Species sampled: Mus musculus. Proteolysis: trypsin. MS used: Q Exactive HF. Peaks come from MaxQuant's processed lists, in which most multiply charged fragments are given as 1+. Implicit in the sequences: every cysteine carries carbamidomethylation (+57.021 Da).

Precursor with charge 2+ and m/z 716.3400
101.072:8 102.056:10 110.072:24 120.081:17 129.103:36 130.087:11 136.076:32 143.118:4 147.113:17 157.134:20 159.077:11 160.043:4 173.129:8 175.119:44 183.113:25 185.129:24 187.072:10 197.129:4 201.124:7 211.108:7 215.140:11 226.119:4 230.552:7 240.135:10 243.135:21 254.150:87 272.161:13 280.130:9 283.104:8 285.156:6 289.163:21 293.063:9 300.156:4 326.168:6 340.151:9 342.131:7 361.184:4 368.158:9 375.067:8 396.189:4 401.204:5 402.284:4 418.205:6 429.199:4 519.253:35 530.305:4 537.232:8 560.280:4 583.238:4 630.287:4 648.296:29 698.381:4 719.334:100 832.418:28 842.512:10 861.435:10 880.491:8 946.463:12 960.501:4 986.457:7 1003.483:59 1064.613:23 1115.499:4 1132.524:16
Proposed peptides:
- (fo)-ASLEGNLAETENR 55%
- AS(fo)LEGNLAETENR 30%
These differ only in where the modification sits.
Source protein: Keratin, type I cytoskeletal 17 (KRT17, Q04695)
Residues: 322-334
Measured neutral mass: 1430.665 Da
Identified fragments for the first candidate:
101.072 8 unassigned
102.056 10 Imm-E
110.072 24 unassigned
120.081 17 unassigned
129.103 36 unassigned
130.087 11 unassigned
136.076 32 unassigned
143.118 4 unassigned
147.113 17 unassigned
157.134 20 internal LA-CO
159.077 11 a(2)
160.043 4 unassigned
173.129 8 internal SL-CO
175.119 44 y(1)
183.113 25 internal SL-H2O
185.129 24 internal LA
187.072 10 b(2)
197.129 4 unassigned
201.124 7 internal SL
211.108 7 unassigned
215.140 11 internal LE-CO
226.119 4 unassigned
230.552 7 unassigned
240.135 10 unassigned
243.135 21 internal LE
254.150 87 unassigned
272.161 13 a(3)
280.130 9 unassigned
283.104 8 unassigned
285.156 6 internal GNL
289.163 21 y(2)
293.063 9 unassigned
300.156 4 b(3)
326.168 6 unassigned
340.151 9 unassigned
342.131 7 unassigned
361.184 4 unassigned
368.158 9 unassigned
375.067 8 unassigned
396.189 4 unassigned
401.204 5 a(4)
402.284 4 unassigned
418.205 6 y(3)
429.199 4 b(4)
519.253 35 y(4)
530.305 4 unassigned
537.232 8 unassigned
560.280 4 unassigned
583.238 4 b(6)-NH3
630.287 4 y(5)-H2O
648.296 29 y(5)
698.381 4 unassigned
719.334 100 y(6)
832.418 28 y(7)
842.512 10 unassigned
861.435 10 unassigned
880.491 8 unassigned
946.463 12 y(8)
960.501 4 unassigned
986.457 7 y(9)-NH3
1003.483 59 y(9)
1064.613 23 unassigned
1115.499 4 y(10)-NH3
1132.524 16 y(10)